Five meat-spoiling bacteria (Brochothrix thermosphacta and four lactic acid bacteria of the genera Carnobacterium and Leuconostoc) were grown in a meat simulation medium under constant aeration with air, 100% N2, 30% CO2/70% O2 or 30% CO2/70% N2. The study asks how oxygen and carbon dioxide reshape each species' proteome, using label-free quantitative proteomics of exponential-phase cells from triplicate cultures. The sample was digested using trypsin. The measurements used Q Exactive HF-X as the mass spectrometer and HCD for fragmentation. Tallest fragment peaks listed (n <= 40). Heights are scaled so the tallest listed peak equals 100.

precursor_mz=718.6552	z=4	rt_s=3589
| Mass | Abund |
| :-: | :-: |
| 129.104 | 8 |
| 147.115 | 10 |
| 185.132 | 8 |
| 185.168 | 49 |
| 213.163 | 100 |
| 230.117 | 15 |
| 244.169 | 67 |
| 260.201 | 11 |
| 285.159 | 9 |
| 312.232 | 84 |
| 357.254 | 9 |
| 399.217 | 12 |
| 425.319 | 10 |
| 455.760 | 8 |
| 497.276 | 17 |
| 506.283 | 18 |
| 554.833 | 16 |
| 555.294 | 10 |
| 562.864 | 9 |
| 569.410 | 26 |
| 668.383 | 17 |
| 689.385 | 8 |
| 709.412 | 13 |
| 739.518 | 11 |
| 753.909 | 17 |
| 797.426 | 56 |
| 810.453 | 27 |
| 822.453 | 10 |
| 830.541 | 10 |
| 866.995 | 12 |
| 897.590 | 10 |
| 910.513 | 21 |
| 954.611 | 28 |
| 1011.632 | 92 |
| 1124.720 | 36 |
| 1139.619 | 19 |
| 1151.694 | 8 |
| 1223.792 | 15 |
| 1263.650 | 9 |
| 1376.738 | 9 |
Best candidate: RPSDVLEITQILEENNATHIQIIPK
Reliability: very strong
Mods: none
Theoretical neutral mass: 2870.5502 Da
Error: +14.4 ppm
Bond coverage: 12 of 24
Source protein: Pyruvate kinase (pyk, A0A2R8A0K1)
Matched peaks: {"y1-H2O": 129.10, "y1": 147.12, "y2": 244.17, "y3": 357.25, "b7^2+": 399.22, "b8^2+": 455.76, "b9-H2O^2+": 497.28, "b9^2+": 506.28, "b5": 555.29, "b6": 668.38, "y12^2+": 689.39, "y13^2+": 753.91, "b7": 797.43, "y14^2+": 810.45, "y15^2+": 867.00, "b8": 910.51, "b10": 1139.62}